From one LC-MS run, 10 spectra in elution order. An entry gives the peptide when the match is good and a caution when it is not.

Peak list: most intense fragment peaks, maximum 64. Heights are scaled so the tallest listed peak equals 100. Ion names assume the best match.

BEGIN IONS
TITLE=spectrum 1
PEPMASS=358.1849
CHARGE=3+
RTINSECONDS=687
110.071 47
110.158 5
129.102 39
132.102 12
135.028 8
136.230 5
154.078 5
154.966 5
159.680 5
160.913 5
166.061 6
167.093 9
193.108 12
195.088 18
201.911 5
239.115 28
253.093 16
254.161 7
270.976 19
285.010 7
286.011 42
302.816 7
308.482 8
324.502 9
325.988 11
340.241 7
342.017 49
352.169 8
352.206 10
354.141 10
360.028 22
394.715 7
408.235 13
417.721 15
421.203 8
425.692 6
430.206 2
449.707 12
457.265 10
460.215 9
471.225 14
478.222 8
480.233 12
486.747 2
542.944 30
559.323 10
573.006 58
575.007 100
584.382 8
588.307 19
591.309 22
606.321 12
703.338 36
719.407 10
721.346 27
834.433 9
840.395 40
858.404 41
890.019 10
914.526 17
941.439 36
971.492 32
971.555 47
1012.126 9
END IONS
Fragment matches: 110.071 = imm(H) | 941.439 = b8 | 971.492 = y8 | 239.115 = b2 | 591.309 = y5 | 417.721 = y7++ | 471.225 = b8++ | 132.102 = y1 | 354.141 = b3 | 719.407 = y6 | 834.433 = y7 | 324.502 = y8+++ | 460.215 = internal SRTD
Best candidate: THDKSRTDL
Chance of being right: 0.99
Chemical formula: C43H73N15O17 | Source protein: Vacuolar protein sorting-associated protein 54 (VPS54, Q9P1Q0) | Observed mass: 1071.533 Da

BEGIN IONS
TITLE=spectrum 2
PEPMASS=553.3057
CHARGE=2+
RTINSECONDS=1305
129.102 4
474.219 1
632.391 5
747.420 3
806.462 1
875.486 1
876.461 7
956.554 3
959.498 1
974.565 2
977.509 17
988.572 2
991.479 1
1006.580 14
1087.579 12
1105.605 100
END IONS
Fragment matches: 1105.605 = parent | 977.509 = y8 | 876.461 = y7 | 632.391 = y5 | 747.420 = y6 | 956.554 = b8 | 474.219 = b4 | 959.498 = y8-H2O
Best candidate: KTEDKVRVM
Chance of being right: 0.99
Chemical formula: C46H84N14O15S | Source protein: Caspase-4 (CASP4, P49662) | Observed mass: 1104.597 Da

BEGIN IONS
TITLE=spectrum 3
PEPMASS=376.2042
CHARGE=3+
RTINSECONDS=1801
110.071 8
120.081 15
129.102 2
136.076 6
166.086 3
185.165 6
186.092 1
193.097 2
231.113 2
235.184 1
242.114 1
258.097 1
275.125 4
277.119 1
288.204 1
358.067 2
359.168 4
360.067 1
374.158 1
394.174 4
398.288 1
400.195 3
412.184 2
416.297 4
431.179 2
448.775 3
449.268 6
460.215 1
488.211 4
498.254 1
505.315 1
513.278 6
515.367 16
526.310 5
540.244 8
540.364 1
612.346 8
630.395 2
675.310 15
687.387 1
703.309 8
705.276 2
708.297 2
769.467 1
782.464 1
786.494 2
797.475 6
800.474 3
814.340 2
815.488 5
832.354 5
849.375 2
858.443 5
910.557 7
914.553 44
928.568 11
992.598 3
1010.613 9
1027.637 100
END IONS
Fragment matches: 110.071 = imm(H) | 858.443 = b7 | 526.310 = y4 | 359.168 = b3 | 488.211 = b4 | 498.254 = b8++ | 460.215 = a4
Best candidate: RSDELTRHI
Chance of being right: 0.45
Next best: RSDELTRHL, 0.45
The I/L forms fit the peaks equally well.
Observed mass: 1125.591 Da
Probable co-eluting peptide: HHHAGYEQF, charge 3, m/z 375.83; its peaks: 166.086 = y1 | 275.125 = b2 | 412.184 = b3 | 540.244 = b5 | 703.309 = b6 | 832.354 = b7

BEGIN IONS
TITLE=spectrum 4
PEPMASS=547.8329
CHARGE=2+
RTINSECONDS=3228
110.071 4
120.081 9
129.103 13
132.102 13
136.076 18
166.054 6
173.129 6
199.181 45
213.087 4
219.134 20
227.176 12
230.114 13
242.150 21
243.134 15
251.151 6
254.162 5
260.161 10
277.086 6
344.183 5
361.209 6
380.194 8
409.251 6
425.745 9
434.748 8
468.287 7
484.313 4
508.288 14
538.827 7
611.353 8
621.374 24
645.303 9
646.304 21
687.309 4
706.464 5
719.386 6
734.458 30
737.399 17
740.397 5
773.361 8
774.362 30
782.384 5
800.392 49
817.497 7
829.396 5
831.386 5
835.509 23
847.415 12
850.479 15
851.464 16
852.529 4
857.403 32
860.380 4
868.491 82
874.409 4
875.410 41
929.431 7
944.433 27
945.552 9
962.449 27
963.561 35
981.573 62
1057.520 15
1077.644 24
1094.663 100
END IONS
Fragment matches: 1094.663 = parent | 868.491 = y7 | 981.573 = y8 | 199.181 = a2 | 963.561 = b8 | 734.458 = b6 | 621.374 = b5 | 835.509 = b7 | 242.150 = y2-H2O | 851.464 = y7-NH3 | 850.479 = y7-H2O | 243.134 = y2-NH3 | 508.288 = internal LKEH | 132.102 = y1 | 230.114 = internal TQ | 227.176 = b2 | 260.161 = y2 | 945.552 = b8-H2O | 425.745 = y7-H2O++ | 611.353 = y5 | 380.194 = internal EHI | 434.748 = y7++ | 538.827 = parent-H2O++ | 817.497 = b7-H2O | 251.151 = internal HI | 361.209 = y3 | 409.251 = b7-H2O++ | 706.464 = a6 | 344.183 = y3-NH3 | 740.397 = y6 | 484.313 = b4 | 110.071 = imm(H)
Best candidate: ILKEHITQL
Chance of being right: 0.99
Chemical formula: C50H87N13O14 | Source protein: GRIP and coiled-coil domain-containing protein 2 (GCC2, Q8IWJ2) | Observed mass: 1093.651 Da

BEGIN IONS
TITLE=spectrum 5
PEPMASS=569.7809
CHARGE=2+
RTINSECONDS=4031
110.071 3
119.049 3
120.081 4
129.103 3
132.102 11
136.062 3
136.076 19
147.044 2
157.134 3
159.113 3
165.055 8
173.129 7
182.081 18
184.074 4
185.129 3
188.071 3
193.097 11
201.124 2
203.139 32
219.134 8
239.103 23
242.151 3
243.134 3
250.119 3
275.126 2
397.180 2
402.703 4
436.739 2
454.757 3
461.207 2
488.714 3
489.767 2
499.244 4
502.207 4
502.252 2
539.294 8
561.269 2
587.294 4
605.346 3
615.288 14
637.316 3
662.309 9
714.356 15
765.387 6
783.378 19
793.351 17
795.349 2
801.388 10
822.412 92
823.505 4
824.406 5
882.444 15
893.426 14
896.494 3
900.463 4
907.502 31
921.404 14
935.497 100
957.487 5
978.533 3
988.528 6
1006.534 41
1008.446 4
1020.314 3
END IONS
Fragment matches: 239.103 = y2 | 783.378 = b7-H2O | 136.076 = imm(Y) | 182.081 = y1 | 714.356 = b6 | 882.444 = b8-H2O | 615.288 = b5 | 801.388 = b7 | 957.487 = b9 | 502.207 = b4 | 587.294 = a5 | 900.463 = b8 | 250.119 = a2 | 110.071 = imm(H) | 561.269 = parent-NH3++
Best candidate: NYSHLVSVGY
Chance of being right: 0.99
Chemical formula: C52H75N13O16 | Observed mass: 1137.547 Da
Probable co-eluting peptide: RPPSTPEGIAL, charge 2, m/z 569.32; its peaks: 132.102 = y1 | 203.139 = y2 | 539.294 = b5 | 765.387 = b7 | 822.412 = b8 | 935.497 = b9 | 1006.534 = b10

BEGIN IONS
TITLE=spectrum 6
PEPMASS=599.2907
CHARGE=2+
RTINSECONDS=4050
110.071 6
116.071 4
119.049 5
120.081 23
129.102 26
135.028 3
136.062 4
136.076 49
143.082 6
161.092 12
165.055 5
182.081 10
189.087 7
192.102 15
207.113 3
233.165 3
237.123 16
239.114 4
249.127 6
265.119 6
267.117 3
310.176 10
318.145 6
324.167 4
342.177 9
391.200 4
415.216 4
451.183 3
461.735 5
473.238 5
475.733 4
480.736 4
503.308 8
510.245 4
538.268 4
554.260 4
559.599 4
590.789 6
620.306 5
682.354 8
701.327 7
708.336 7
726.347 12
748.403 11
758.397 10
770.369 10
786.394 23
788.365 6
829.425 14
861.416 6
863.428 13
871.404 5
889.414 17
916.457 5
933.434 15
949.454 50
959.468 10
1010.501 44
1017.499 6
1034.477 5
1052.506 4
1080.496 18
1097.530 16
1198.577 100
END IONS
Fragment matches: 949.454 = b7 | 136.076 = imm(Y) | 786.394 = b6 | 1080.496 = b8 | 959.468 = y7 | 758.397 = a6 | 249.127 = y2 | 110.071 = imm(H) | 1052.506 = a8 | 239.114 = b2 | 510.245 = b4
Best candidate: THDRIYYMV
Chance of being right: 0.55
Next best: THDRLYYMV, 0.40
The I/L forms fit the peaks equally well.
Observed mass: 1196.567 Da

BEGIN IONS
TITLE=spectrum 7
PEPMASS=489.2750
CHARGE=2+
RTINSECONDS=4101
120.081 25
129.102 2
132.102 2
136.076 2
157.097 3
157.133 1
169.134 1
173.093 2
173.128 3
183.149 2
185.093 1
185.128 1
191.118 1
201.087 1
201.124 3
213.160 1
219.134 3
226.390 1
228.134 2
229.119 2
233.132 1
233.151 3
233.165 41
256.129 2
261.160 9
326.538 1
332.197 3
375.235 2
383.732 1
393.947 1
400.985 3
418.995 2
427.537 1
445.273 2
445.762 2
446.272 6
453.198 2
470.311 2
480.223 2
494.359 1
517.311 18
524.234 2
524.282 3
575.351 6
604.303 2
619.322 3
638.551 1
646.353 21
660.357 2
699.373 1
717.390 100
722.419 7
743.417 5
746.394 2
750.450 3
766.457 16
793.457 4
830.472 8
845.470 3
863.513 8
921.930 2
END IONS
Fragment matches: 717.390 = y7 | 233.165 = a2 | 120.081 = imm(F) | 646.353 = y6 | 517.311 = y5 | 261.160 = b2 | 830.472 = y8 | 446.272 = y4 | 219.134 = y2 | 201.124 = y2-H2O | 332.197 = b3 | 132.102 = y1 | 375.235 = y3 | 173.093 = internal AE-CO | 201.087 = internal AE | 699.373 = y7-H2O | 185.128 = internal LA | 157.133 = internal LA-CO
Best candidate: FLAEAARSL
Chance of being right: 0.99
Chemical formula: C44H72N12O13 | Source protein: E3 ubiquitin-protein ligase HECTD3 (HECTD3, Q5T447) | Observed mass: 976.535 Da
Probable co-eluting peptide: SPAFSTRVL, charge 2, m/z 489.28; its peaks: 185.093 = b2 | 256.129 = b3 | 575.351 = y5 | 722.419 = y6 | 793.457 = y7

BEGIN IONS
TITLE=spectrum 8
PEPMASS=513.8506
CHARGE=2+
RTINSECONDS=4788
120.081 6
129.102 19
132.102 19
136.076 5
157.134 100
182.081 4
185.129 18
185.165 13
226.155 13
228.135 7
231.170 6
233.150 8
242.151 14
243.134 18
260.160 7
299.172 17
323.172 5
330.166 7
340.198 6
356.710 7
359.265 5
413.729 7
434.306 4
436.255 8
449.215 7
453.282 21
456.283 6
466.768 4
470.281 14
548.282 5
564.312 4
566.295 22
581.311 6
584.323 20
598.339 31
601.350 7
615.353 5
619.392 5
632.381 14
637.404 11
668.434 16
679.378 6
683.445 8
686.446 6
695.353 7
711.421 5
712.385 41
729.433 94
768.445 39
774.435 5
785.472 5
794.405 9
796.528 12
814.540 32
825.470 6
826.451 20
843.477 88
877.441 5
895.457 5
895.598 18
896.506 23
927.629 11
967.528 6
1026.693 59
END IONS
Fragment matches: 1026.693 = parent | 814.540 = y7 | 132.102 = y1 | 895.598 = b8 | 668.434 = b6 | 185.165 = a2 | 796.528 = b7 | 927.629 = y8 | 456.283 = b4 | 231.170 = y2 | 686.446 = y6 | 359.265 = y3
Best candidate: VLKDLVKVI
Chance of being right: 0.90
Chemical formula: C49H91N11O12 | Source protein: Eukaryotic translation initiation factor 3 subunit E (EIF3E, P60228) | Observed mass: 1025.687 Da
Probable co-eluting peptide: AINPKLMQL, charge 2, m/z 514.30; its peaks: 185.129 = b2 | 260.160 = y2 | 299.172 = b3 | 632.381 = y5 | 637.404 = b6 | 729.433 = y6 | 768.445 = b7 | 843.477 = y7 | 896.506 = b8

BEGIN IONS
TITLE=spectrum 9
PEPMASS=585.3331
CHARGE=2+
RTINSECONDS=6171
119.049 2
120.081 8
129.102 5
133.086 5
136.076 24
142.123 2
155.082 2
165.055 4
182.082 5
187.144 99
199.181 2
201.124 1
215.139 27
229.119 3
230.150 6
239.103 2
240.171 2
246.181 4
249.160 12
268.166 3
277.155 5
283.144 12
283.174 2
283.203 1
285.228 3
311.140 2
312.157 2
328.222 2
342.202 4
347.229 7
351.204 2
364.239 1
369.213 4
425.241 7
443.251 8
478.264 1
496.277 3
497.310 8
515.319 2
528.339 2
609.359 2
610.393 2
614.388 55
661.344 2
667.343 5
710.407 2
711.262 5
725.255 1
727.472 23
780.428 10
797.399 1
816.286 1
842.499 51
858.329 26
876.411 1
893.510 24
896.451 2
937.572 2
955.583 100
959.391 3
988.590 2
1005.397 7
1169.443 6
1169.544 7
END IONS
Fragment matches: 136.076 = imm(Y) | 893.510 = y7 | 249.160 = a2 | 780.428 = y6 | 182.082 = y1 | 667.343 = y5 | 277.155 = b2 | 988.590 = b8
Best candidate: YLLLSRLEY
Chance of being right: 0.95
Chemical formula: C56H88N12O15 | Source protein: Equilibrative nucleoside transporter 3 (SLC29A3, Q9BZD2) | Observed mass: 1168.652 Da
Probable co-eluting peptide: TLIDLPGITKV, charge 2, m/z 585.36; its peaks: 215.139 = b2 | 246.181 = y2 | 328.222 = b3 | 347.229 = y3 | 443.251 = b4 | 614.388 = y6 | 710.407 = b7 | 727.472 = y7 | 842.499 = y8 | 955.583 = y9

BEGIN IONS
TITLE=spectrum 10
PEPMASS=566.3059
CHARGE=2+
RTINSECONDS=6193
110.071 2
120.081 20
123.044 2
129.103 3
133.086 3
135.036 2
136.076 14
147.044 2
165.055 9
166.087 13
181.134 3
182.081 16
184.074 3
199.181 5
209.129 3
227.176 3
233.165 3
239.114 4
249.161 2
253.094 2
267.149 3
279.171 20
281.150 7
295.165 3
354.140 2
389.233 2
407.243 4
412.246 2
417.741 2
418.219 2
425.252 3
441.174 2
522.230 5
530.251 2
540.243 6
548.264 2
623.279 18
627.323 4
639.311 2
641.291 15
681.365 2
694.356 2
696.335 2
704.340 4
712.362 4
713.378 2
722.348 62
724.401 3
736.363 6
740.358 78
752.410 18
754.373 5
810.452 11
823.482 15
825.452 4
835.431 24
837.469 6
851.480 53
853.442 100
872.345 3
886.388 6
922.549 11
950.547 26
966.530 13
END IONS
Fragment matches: 853.442 = b8 | 740.358 = b7 | 722.348 = b7-H2O | 835.431 = b8-H2O | 120.081 = imm(F) | 279.171 = y2 | 623.279 = b6-H2O | 641.291 = b6 | 966.530 = b9 | 166.087 = y1 | 540.243 = b5 | 199.181 = internal LL-CO | 522.230 = b5-H2O | 239.114 = b2 | 825.452 = a8 | 712.362 = a7 | 227.176 = internal LL | 354.140 = b3 | 253.094 = internal HD | 441.174 = b4 | 110.071 = imm(H) | 418.219 = b8-H2O++
Best candidate: THDSVTVLLF
Chance of being right: 0.99
Chemical formula: C52H82N12O16 | Source protein: Uridine diphosphate glucose pyrophosphatase NUDT14 (NUDT14, O95848) | Observed mass: 1130.597 Da

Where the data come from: Species: Homo sapiens. Sample conditions: material: primary tumor tissue (colon); clinical group: colorectal adenocarcinoma; extract: HLA class I peptides (W6/32 immunoprecipitation). Prep note: protease digestion skipped. Acquisition instrument: Orbitrap Ascend.